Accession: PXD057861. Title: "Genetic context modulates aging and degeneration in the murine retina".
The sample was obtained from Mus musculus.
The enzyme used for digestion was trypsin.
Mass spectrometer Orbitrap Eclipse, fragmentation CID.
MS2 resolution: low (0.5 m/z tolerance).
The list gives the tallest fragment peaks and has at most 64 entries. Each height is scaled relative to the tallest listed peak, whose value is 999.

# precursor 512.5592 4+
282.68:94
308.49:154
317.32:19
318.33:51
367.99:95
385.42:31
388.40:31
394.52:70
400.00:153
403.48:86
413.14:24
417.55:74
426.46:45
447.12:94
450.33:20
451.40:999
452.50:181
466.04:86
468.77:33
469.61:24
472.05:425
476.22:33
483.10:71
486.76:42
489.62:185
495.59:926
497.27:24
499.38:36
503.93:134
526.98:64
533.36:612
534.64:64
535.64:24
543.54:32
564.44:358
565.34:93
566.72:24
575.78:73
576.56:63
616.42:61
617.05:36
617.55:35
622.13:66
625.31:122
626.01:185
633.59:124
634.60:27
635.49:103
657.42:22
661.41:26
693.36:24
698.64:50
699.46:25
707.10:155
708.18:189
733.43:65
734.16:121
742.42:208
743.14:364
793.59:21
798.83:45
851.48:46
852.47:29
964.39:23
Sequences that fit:
1. K[TMTpro]TVTAMDVVYALK[TMTpro]	65%
2. [TMTpro]-KTVTAMDVVYALK[TMTpro]	30%
Localization is not certain.
Precursor neutral mass: 2046.208 Da
Marked peaks, assuming the first: 282.68 y2++, 367.99 b4++, 400.00 y4++, 403.48 b5++, 451.40 y1, 452.50 y1 M+1, 564.44 y2, 565.34 y2 M+1, 625.31 b9++, 633.59 b3, 634.60 b3 M+1, 635.49 y3, 657.42 y9++, 707.10 b10++, 708.18 y10++, 742.42 b11++